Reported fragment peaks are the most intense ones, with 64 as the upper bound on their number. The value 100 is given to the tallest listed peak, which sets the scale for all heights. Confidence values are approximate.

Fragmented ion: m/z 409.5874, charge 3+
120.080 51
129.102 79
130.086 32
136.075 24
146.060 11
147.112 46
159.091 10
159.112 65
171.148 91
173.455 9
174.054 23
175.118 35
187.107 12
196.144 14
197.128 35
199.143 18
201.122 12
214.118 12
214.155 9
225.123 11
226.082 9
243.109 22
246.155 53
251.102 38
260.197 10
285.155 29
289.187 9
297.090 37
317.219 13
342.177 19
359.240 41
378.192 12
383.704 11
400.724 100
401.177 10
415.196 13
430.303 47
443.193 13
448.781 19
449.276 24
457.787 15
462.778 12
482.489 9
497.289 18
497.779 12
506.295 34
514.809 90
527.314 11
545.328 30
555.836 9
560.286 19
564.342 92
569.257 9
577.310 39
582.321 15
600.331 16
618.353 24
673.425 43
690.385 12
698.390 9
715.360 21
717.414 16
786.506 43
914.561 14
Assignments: 147.112 -> y1 +K, 260.197 -> y2 +L, 317.219 -> y3 +G, 159.112 -> y3(2+), 430.303 -> y4 +L, 545.328 -> y5 +D, 673.425 -> y6 +K, 786.506 -> y7 +I, 914.561 -> y8 +Q, 457.787 -> y8(2+), 514.809 -> y9(2+) +N, 564.342 -> y10(2+) +V, 199.143 -> b2 +VV, 129.102 -> y1-H2O, 130.086 -> y1-NH3, 527.314 -> y5-H2O, 448.781 -> y8-H2O(2+), 449.276 -> y8-NH3(2+), 506.295 -> y9-NH3(2+), 555.836 -> y10-NH3(2+), 171.148 -> a2, 214.118 -> int. VN, 243.109 -> int. NQ, 342.177 -> int. VNQ
Sequence: VVNQIKDLGLK
Confidence: 0.99
Modifications: none | Formula: C55H99N15O16 | Precursor mass error: +0.8 ppm | Bonds covered: 10 of 10 | Source protein: Ribulose-phosphate 3-epimerase (rpe, A0ABV1DHC6) | Protein positions: 100-110 | Organism: Enterocloster hominis | Order taken from the database: none

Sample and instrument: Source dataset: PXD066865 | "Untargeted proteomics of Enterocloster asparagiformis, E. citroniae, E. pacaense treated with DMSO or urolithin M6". Recorded for this sample: material: cell lysate; treatment: vehicle (DMSO); time: 4 h. Digestion enzyme: trypsin. The mass spectrometer used for acquisition was Orbitrap Fusion.